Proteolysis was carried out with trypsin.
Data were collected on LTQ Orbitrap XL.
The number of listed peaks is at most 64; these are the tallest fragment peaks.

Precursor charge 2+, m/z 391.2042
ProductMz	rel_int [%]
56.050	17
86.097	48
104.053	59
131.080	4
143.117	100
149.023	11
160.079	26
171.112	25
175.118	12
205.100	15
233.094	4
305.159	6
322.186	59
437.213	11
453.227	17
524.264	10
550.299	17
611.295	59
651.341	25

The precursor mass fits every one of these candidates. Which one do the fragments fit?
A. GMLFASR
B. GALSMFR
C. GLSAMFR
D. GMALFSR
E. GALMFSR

C
b and y ions matched to peaks: 1 for A, 3 for B, 6 for C, 1 for D and 1 for E.

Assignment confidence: confident
Fragment matches:
143.117 a2
104.053 M immonium
611.295 y5
322.186 y2
86.097 L/I immonium
171.112 b2
453.227 y3
175.118 y1
524.264 y4
305.159 y2-NH3